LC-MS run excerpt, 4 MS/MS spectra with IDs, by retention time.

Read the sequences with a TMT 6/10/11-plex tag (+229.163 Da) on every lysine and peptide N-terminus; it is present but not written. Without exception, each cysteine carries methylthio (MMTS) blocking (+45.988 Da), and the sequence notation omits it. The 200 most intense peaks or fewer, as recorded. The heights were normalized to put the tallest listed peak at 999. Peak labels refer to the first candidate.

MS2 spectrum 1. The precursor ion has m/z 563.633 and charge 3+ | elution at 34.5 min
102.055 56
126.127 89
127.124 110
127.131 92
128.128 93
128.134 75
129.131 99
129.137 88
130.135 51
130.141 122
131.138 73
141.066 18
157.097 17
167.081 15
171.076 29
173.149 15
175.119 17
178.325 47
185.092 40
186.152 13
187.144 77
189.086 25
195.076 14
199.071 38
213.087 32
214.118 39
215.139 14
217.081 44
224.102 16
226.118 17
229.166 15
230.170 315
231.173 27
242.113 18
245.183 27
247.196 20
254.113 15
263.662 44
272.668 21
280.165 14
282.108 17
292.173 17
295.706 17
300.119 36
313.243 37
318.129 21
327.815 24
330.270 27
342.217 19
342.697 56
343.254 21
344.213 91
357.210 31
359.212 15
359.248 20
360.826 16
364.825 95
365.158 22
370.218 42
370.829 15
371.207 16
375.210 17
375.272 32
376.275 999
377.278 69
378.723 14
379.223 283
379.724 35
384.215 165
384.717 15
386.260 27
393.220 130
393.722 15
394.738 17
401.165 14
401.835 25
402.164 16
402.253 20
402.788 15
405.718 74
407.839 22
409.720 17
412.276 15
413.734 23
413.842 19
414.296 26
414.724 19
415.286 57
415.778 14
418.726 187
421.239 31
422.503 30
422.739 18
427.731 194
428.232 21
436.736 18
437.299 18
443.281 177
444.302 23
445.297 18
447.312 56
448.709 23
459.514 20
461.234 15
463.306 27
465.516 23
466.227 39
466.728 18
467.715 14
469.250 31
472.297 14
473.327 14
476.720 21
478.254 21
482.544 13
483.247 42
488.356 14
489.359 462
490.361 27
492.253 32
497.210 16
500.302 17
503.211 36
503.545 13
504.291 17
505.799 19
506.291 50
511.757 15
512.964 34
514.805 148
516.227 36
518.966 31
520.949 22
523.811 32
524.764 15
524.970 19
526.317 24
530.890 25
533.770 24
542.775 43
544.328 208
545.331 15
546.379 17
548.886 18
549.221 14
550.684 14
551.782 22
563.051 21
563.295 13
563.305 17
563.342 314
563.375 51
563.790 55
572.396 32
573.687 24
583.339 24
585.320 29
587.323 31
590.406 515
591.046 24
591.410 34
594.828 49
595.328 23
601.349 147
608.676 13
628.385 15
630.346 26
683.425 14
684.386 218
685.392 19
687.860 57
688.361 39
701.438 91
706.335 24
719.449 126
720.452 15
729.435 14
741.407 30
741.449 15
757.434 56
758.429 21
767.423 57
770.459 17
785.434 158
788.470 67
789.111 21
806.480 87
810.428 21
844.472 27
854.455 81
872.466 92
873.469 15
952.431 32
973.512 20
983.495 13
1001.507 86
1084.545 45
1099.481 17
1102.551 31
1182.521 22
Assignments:
  102.055 E immonium
  126.127 reporter ion
  127.124 reporter ion
  127.131 reporter ion
  128.128 reporter ion
  128.134 reporter ion
  129.131 reporter ion
  129.137 reporter ion
  130.135 reporter ion
  130.141 reporter ion
  131.138 reporter ion
  171.076 int(TS-H2O)
  187.144 int(TI-CO)
  189.086 int(TS)
  199.071 int(SE-H2O)
  215.139 int(TI)
  217.081 int(SE)
  230.170 cleaved tag
  231.173 cleaved tag 13C
  245.183 y2^2+
  295.706 y3^2+
  300.119 int(TSE-H2O)
  318.129 int(TSE)
  344.213 b1
  359.248 y1-NH3
  376.275 y1
  377.278 y1 13C
  394.738 y5-H2O^2+
  415.286 a2
  443.281 b2
  489.359 y2
  490.361 y2 13C
  526.317 b3-H2O
  544.328 b3
  545.331 b3 13C
  572.396 y3-H2O
  583.339 b4-H2O
  590.406 y3
  591.410 y3 13C
  601.349 b4
  684.386 b5-H3PO4
  685.392 b5-H3PO4 13C
  701.438 y4-H2O
  719.449 y4
  720.452 y4 13C
  785.434 b6-H3PO4
  788.470 y5-H2O
  806.480 y5
  872.466 b7-H3PO4
  873.469 b7-H3PO4 13C
  952.431 b7-H2O
  1001.507 b8-H3PO4
  1099.481 b8
  1102.551 b9-H3PO4
  1182.521 b9-H2O
Best hit: NVTGT[Phospho]TSETIK (98%)
Elemental formula: C63[13C]8H124N15[15N]2O27P | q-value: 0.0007 | Protein: Titin (Ttn, A2ASS6) | Neutral mass: 1687.877 Da

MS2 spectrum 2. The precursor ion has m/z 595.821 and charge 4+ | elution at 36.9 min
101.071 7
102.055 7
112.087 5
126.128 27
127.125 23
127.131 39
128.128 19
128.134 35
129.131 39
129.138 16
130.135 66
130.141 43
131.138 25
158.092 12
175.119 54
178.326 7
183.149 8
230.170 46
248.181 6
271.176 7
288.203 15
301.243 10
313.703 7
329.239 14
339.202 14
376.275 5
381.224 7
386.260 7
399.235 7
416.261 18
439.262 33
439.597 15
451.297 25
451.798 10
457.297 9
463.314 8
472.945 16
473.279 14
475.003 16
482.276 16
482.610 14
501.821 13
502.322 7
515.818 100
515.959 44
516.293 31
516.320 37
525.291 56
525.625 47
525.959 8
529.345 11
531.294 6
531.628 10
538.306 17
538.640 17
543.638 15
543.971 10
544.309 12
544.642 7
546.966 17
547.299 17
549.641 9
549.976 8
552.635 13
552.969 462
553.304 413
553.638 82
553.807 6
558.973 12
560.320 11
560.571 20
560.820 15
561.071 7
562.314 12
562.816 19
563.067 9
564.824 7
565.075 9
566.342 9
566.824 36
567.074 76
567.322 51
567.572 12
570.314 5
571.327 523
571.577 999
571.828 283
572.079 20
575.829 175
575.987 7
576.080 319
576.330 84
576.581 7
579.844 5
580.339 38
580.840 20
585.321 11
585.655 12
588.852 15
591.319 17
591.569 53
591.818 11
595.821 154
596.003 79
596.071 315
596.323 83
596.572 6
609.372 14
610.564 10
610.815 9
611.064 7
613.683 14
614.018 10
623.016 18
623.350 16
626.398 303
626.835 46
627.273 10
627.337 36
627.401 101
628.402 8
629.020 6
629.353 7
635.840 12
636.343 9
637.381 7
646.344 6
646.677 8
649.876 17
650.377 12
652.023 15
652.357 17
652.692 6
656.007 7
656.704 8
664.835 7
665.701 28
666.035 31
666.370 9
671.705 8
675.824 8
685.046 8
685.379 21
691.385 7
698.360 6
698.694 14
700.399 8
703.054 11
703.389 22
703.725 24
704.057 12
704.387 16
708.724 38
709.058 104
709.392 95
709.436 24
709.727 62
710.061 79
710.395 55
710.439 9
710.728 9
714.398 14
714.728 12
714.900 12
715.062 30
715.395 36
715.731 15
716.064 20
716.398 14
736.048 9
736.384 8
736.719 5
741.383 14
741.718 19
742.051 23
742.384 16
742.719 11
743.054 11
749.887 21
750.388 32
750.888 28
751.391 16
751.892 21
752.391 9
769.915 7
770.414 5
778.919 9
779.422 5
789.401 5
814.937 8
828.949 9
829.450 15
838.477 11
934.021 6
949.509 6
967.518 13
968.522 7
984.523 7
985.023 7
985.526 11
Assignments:
  101.071 Q immonium
  102.055 E immonium
  112.087 R-NH3 immonium
  126.128 reporter ion
  127.125 reporter ion
  127.131 reporter ion
  128.128 reporter ion
  128.134 reporter ion
  129.131 reporter ion
  129.138 reporter ion
  130.135 reporter ion
  130.141 reporter ion
  131.138 reporter ion
  158.092 y1-NH3
  175.119 y1
  230.170 cleaved tag
  271.176 y2-NH3
  288.203 y2
  301.243 a1
  313.703 y5^2+
  329.239 b1
  339.202 int(PIQ)
  386.260 b2
  399.235 y3-NH3
  416.261 y3
  439.262 b8^3+
  439.597 b8^3+ 13C
  451.297 b5^2+
  451.798 b5^2+ 13C
  457.297 b3
  482.276 b9^3+
  482.610 b9^3+ 13C
  515.818 b6^2+
  516.320 b6^2+ 13C
  525.291 b10^3+
  525.625 b10^3+ 13C
  525.959 b10^3+ 13C2
  529.345 y4
  562.314 y9-H3PO4^2+
  571.327 precursor-H3PO4^4+
  571.577 precursor-H3PO4^4+ 13C
  571.828 precursor-H3PO4^4+ 13C2
  572.079 precursor-H3PO4^4+ 13C3
  580.339 b7^2+
  580.840 b7^2+ 13C
  591.319 precursor-H2O^4+
  591.569 precursor-NH3^4+
  591.818 precursor-NH3^4+ 13C
  595.821 precursor^4+
  596.071 precursor^4+ 13C
  596.323 precursor^4+ 13C2
  596.572 precursor^4+ 13C3
  609.372 y5-NH3
  626.398 y5
  626.835 y10-H3PO4^2+
  627.337 y10-H3PO4^2+ 13C
  649.876 b8-NH3^2+
  650.377 b8-NH3^2+ 13C
  675.824 y10^2+
  698.360 b14^3+
  709.436 y6-H3PO4
  714.398 b9-NH3^2+
  714.900 b9-NH3^2+ 13C
  736.048 b15^3+
  736.384 b15^3+ 13C
  736.719 b15^3+ 13C2
  778.919 b10-NH3^2+
  779.422 b10-NH3^2+ 13C
  789.401 y6-H2O
  828.949 b11-H3PO4^2+
  829.450 b11-H3PO4^2+ 13C
  838.477 y7-H3PO4
  934.021 b13-H3PO4^2+
  967.518 y8-H3PO4
  968.522 y8-H3PO4 13C
Best hit: VGASKEEREET[Phospho]PIQLR (99%)
Elemental formula: C93[13C]8H173N26[15N]2O35P | Neutral mass: 2379.255 Da

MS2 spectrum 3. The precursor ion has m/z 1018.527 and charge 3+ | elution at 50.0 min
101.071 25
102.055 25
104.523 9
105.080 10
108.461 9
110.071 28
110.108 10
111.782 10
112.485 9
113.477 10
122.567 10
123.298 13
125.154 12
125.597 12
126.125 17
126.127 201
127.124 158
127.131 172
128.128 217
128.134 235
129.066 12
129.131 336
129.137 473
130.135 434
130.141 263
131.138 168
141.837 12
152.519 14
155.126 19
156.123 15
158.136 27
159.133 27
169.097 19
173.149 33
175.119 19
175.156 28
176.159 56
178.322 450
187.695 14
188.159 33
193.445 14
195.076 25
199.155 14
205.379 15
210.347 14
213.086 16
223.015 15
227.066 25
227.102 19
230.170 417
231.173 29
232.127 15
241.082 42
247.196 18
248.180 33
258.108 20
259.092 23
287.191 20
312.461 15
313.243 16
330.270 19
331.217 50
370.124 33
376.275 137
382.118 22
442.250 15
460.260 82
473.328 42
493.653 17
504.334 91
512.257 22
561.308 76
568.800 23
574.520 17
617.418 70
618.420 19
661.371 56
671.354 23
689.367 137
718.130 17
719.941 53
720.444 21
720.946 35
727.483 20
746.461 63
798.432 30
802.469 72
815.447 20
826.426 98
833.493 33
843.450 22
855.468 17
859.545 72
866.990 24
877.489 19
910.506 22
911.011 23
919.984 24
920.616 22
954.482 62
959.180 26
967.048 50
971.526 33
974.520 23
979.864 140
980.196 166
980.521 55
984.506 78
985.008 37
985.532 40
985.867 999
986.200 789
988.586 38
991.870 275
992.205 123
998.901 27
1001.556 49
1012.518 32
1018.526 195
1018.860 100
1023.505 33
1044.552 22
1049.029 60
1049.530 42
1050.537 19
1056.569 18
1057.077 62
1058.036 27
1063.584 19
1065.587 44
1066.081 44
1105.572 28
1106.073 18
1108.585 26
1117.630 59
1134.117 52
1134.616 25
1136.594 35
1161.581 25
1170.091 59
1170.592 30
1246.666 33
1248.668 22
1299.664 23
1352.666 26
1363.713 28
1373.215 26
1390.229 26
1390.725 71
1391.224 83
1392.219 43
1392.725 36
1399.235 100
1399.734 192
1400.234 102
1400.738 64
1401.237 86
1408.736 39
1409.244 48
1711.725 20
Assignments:
  101.071 Q immonium
  102.055 E immonium
  110.071 H immonium
  126.125 reporter ion
  126.127 reporter ion
  127.124 reporter ion
  127.131 reporter ion
  128.128 reporter ion
  128.134 reporter ion
  129.131 reporter ion
  129.137 reporter ion
  130.135 reporter ion
  130.141 reporter ion
  131.138 reporter ion
  230.170 cleaved tag
  231.173 cleaved tag 13C
  241.082 int(EE-H2O)
  259.092 int(EE)
  331.217 b1
  376.275 y1
  442.250 b2-H2O
  460.260 b2
  504.334 y2
  512.257 b7-H3PO4^2+
  561.308 b3
  568.800 b8-H3PO4^2+
  617.418 y3
  618.420 y3 13C
  661.371 a4
  671.354 b4-H2O
  689.367 b4
  746.461 y4
  798.432 a5
  802.469 y9^2+
  826.426 b5
  855.468 b11-H3PO4^2+
  859.545 y5
  866.990 y10^2+
  910.506 y11^2+
  911.011 y11^2+ 13C
  919.984 b12-H3PO4^2+
  954.482 b6
  967.048 y12^2+
  984.506 b13-H3PO4^2+
  985.008 b13-H3PO4^2+ 13C
  985.867 precursor-H3PO4^3+
  986.200 precursor-H3PO4^3+ 13C
  988.586 y6
  1001.556 y13-H3PO4^2+
  1012.518 precursor-H2O^3+
  1018.526 precursor^3+
  1018.860 precursor^3+ 13C
  1023.505 b7-H3PO4
  1049.029 b14-H3PO4^2+
  1049.530 b14-H3PO4^2+ 13C
  1065.587 y14-H3PO4^2+
  1066.081 y14-H3PO4^2+ 13C
  1105.572 b15-H3PO4^2+
  1106.073 b15-H3PO4^2+ 13C
  1117.630 y7
  1134.117 y15-H3PO4^2+
  1134.616 y15-H3PO4^2+ 13C
  1136.594 b8-H3PO4
  1170.091 b16-H3PO4^2+
  1170.592 b16-H3PO4^2+ 13C
  1246.666 y8
  1248.668 y17-H3PO4^2+
  1352.666 b10-H3PO4
Best hit: TETQHQS[Phospho]LSEKEEEIELQK (99%)
Elemental formula: C119[13C]12H217N29[15N]3O48P | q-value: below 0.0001 | Protein: Xin actin-binding repeat-containing protein 2 (Xirp2, Q4U4S6) | Neutral mass: 3052.559 Da

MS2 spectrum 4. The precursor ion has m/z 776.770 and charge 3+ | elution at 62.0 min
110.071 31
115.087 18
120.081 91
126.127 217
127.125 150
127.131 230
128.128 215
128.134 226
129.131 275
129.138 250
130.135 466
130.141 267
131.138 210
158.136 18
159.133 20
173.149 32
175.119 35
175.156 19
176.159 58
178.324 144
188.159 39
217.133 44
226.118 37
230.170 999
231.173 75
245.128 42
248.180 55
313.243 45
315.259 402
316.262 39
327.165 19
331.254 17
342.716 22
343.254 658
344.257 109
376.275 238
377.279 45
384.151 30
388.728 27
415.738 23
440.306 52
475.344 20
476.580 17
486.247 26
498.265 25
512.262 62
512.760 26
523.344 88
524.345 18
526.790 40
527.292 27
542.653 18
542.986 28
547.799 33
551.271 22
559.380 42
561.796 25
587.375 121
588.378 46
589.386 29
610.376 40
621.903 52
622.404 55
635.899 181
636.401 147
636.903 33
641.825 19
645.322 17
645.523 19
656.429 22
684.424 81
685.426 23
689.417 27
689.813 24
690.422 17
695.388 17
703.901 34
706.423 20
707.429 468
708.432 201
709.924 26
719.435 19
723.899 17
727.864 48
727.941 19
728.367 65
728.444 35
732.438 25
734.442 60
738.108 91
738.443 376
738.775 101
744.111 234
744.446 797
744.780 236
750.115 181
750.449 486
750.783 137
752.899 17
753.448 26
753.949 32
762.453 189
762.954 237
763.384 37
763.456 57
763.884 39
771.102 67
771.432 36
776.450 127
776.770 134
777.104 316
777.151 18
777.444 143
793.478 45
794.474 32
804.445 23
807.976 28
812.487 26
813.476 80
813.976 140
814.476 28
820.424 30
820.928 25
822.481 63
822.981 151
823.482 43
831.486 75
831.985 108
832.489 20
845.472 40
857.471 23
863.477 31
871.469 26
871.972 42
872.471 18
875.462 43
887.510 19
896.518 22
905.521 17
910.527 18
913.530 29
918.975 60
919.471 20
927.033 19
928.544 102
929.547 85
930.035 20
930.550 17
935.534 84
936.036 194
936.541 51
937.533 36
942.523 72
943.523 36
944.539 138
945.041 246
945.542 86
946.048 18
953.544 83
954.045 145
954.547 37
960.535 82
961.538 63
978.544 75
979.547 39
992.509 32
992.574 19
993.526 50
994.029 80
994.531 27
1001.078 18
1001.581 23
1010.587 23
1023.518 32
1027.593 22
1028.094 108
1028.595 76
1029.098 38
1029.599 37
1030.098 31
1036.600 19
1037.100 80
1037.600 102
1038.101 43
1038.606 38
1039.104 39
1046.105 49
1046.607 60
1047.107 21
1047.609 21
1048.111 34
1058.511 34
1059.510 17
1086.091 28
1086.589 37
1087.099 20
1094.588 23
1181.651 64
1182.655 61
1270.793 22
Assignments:
  120.081 F immonium
  126.127 reporter ion
  127.125 reporter ion
  127.131 reporter ion
  128.128 reporter ion
  128.134 reporter ion
  129.131 reporter ion
  129.138 reporter ion
  130.135 reporter ion
  130.141 reporter ion
  131.138 reporter ion
  230.170 cleaved tag
  231.173 cleaved tag 13C
  315.259 a1
  316.262 a1 13C
  327.165 int(PQT)
  343.254 b1
  344.257 b1 13C
  376.275 y1
  377.279 y1 13C
  388.728 y5-H3PO4^2+
  440.306 b2
  523.344 y2
  524.345 y2 13C
  559.380 a3
  587.375 b3
  588.378 b3 13C
  589.386 b3 13C2
  610.376 y3
  635.899 b7^2+
  636.401 b7^2+ 13C
  636.903 b7^2+ 13C2
  656.429 a4
  684.424 b4
  685.426 b4 13C
  689.417 y4-H2O
  690.422 y4-H2O 13C
  707.429 y4
  708.432 y4 13C
  709.924 y9-H3PO4^2+
  719.435 b9-NH3^2+
  727.941 b9^2+
  744.111 precursor-H3PO4^3+
  762.453 b10-H3PO4^2+
  762.954 b10-H3PO4^2+ 13C
  763.456 b10-H3PO4^2+ 13C2
  771.102 precursor-NH3^3+
  771.432 precursor-NH3^3+ 13C
  776.770 precursor^3+
  777.104 precursor^3+ 13C
  777.444 precursor^3+ 13C2
  812.487 b5
  822.481 y11-H3PO4^2+
  863.477 y6-H3PO4
  871.469 y11^2+
  871.972 y11^2+ 13C
  872.471 y11^2+ 13C2
  913.530 b6
  928.544 int(PFPQTK)
  929.547 int(PFPQTK) 13C
  930.550 int(PFPQTK) 13C2
  944.539 y13-H3PO4^2+
  945.041 y13-H3PO4^2+ 13C
  945.542 y13-H3PO4^2+ 13C2
  946.048 y13-H3PO4^2+ 13C3
  960.535 y7-H3PO4
  961.538 y7-H3PO4 13C
  993.526 y13^2+
  994.029 y13^2+ 13C
  994.531 y13^2+ 13C2
  1058.511 y7
  1059.510 y7 13C
  1270.793 b7
Best hit: LPFPQTKPSS[Phospho]PSFK (95%)
Elemental formula: C98[13C]12H174N20[15N]3O29P | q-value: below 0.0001 | Protein: Xin actin-binding repeat-containing protein 2 (Xirp2, Q4U4S6) | Neutral mass: 2327.288 Da

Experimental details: Sample from Mus musculus. Experimental condition: strain: C57BL/6J; material: quadriceps muscle; extract: TiO2 phosphopeptide enrichment (acetyl-lysine flow-through); sex: female; mixed groups: young, aged, aged + Corylin, pooled reference. The digestion used trypsin. Instrument: Orbitrap Fusion Lumos.